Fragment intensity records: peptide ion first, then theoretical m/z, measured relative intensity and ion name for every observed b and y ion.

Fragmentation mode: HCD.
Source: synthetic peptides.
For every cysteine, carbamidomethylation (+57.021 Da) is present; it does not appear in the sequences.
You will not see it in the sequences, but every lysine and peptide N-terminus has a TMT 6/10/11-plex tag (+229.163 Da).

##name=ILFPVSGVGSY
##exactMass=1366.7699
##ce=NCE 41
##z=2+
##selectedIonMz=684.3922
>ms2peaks
182.081 / 180 "y1+"
269.113 / 60 "y2+"
343.254 / 240 "b1+"
456.338 / 470 "b2+"
603.407 / 999 "b3+"
700.460 / 40 "b4+"
799.528 / 80 "b5+"
886.560 / 60 "b6+"
943.581 / 110 "b7+"

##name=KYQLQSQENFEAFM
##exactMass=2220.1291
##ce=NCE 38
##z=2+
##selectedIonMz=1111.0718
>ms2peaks
150.058 / 70 "y1+"
297.127 / 130 "y2+"
587.428 / 390 "b1+"
667.895 / 509 "b7++"
732.417 / 779 "b8++"
750.491 / 190 "b2+"
789.438 / 999 "b9++"
862.972 / 220 "b10++"
878.550 / 410 "b3+"
927.494 / 170 "b11++"
963.012 / 40 "b12++"
991.634 / 240 "b4+"
1119.693 / 270 "b5+"
1206.725 / 100 "b6+"
1334.783 / 60 "b7+"
1463.826 / 30 "b8+"
1577.869 / 30 "b9+"

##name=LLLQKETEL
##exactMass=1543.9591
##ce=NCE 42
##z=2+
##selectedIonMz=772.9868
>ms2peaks
343.254 / 999 "b1+"
456.338 / 819 "b2+"
527.873 / 120 "b5++"
569.422 / 450 "b3+"
592.394 / 190 "b6++"
642.918 / 100 "b7++"
697.481 / 320 "b4+"
707.440 / 70 "b8++"
848.493 / 180 "y5+"
976.551 / 130 "y6+"
1089.635 / 150 "y7+"
1202.719 / 110 "y8+"

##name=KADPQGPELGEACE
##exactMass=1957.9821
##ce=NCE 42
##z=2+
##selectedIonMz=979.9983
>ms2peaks
148.060 / 55 "y1+"
308.091 / 472 "y2+"
379.128 / 28 "y3+"
576.843 / 55 "b7++"
587.428 / 361 "b1+"
641.364 / 222 "b8++"
658.465 / 139 "b2+"
697.906 / 28 "b9++"
773.492 / 999 "b3+"
998.604 / 83 "b5+"
1055.625 / 55 "b6+"

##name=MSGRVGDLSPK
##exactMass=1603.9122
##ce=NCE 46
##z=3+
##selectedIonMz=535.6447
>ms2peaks
237.168 / 110 "y2++"
331.186 / 140 "b4++"
361.211 / 250 "b1+"
376.276 / 480 "y1+"
409.231 / 20 "b6++"
448.243 / 170 "b2+"
466.745 / 669 "b7++"
473.328 / 999 "y2+"
505.264 / 170 "b3+"
523.287 / 60 "b8++"
560.361 / 250 "y3+"
566.803 / 40 "b9++"
579.346 / 10 "y9++"
615.329 / 20 "b10++"
622.862 / 20 "y10++"
661.365 / 30 "b4+"
673.445 / 150 "y4+"
788.472 / 20 "y5+"
817.455 / 30 "b6+"
845.493 / 70 "y6+"
932.482 / 190 "b7+"
944.561 / 20 "y7+"
1045.566 / 20 "b8+"
1132.598 / 10 "b9+"